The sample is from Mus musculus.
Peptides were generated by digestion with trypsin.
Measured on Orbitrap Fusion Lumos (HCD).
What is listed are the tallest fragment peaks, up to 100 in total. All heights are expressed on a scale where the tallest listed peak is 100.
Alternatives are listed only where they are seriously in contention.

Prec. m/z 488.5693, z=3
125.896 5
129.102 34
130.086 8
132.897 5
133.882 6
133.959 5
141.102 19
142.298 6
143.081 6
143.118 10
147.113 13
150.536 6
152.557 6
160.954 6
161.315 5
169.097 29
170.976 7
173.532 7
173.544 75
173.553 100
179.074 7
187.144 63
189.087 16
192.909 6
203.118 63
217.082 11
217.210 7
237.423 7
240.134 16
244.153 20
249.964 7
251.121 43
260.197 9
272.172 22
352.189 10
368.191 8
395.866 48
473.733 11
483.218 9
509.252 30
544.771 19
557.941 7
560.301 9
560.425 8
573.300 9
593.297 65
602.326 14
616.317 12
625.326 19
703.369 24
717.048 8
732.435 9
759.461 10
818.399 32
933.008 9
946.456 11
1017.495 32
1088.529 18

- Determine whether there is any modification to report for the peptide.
  No, nothing to report.

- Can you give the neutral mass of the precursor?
  The neutral mass is 1462.686 Da, from (m/z − 1.00728) × 3.

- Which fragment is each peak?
  272.172 is y2 +PR, 244.153 is y4(2+) +SK, 602.326 is y5 +D, 703.369 is y6 +T, 352.189 is y6(2+), 818.399 is y7 +D, 946.456 is y8 +Q, 473.733 is y8(2+), 1017.495 is y9 +A, 509.252 is y9(2+), 1088.529 is y10 +A, 544.771 is y10(2+), 593.297 is y11(2+) +P, 395.866 is y11(3+), 251.121 is a2, 240.134 is PAA internal, 368.191 is PAAQ internal, 483.218 is PAAQD internal

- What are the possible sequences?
  FMPAAQDTDSKPR
Conf.: confident